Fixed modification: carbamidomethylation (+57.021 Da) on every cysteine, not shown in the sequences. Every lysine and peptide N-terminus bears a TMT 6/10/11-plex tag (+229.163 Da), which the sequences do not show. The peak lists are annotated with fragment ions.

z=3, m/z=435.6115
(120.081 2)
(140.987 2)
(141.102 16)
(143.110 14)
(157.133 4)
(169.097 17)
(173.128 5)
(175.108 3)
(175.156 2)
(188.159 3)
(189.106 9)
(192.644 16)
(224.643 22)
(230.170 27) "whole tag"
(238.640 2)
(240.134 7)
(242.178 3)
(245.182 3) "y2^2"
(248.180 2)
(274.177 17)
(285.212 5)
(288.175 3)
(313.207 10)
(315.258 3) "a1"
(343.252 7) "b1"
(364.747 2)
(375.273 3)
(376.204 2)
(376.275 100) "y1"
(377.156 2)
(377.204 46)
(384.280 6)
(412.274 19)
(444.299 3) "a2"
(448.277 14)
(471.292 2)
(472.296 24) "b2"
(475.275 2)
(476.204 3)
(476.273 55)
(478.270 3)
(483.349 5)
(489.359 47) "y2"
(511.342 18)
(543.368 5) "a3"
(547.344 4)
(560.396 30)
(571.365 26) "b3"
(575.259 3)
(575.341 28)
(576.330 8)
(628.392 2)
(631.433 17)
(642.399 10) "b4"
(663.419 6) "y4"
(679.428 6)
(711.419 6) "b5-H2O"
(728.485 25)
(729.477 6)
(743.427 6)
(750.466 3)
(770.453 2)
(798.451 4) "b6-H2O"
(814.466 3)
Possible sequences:
  IEVASSIK 98%
Precursor error: +0.7 ppm; Bonds covered: 6 of 7; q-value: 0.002; Protein: Sarcoplasmic/endoplasmic reticulum calcium ATPase 2 (ATP2A2, Q03669); Location: 604-611; Taxon: Gallus gallus

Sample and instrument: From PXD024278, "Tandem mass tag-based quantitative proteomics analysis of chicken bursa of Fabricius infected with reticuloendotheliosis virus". This one is from Gallus gallus. Experimental condition: strain: specific-pathogen-free chicken; material: bursa of Fabricius; fraction: 5. The proteins were cleaved with trypsin. The mass spectrometer used was Q Exactive Plus, with HCD as the fragmentation method.